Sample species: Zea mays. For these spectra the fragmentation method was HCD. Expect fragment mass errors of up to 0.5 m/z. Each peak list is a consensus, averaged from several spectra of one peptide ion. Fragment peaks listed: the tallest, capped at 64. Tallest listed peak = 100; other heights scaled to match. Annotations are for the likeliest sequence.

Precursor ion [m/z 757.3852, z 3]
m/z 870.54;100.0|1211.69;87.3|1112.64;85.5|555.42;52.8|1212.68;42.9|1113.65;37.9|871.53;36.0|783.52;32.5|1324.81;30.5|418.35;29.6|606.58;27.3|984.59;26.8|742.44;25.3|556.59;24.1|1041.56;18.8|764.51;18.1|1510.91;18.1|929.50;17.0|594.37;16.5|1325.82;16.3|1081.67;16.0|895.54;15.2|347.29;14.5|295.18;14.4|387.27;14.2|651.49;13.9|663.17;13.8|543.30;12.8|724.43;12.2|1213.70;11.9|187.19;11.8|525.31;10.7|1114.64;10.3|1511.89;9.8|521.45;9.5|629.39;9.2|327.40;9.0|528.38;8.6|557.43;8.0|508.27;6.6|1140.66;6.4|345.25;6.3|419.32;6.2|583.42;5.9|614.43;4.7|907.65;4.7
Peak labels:
y8	870.54
y11	1211.69
y10	1112.64
y5	555.42
y11 M+1	1212.68
y10 M+1	1113.65
y8 M+1	871.53
y7	783.52
y12	1324.81
y4	418.35
y11++	606.58
b7-H2O	742.44
y5 M+1	556.59
b9-H2O	1041.56
y13	1510.91
b8-NH3	929.50
y12 M+1	1325.82
y3	347.29
y12++	663.17
b5-NH3	543.30
y13 M+1	1511.89
b6-H2O	629.39
b10-H2O	1140.66
y4 M+1	419.32
Matches:
#1 QSNETSIWIVELSEVHAATR, 99%
Mods: none | Formula: C98H156N28O34 | Calculated mass: 2269.1339 Da | Bond coverage: 9 of 19 | Order not fixed by the main ion series: Q1-I7, E11-L12, E14-V15, A18-R20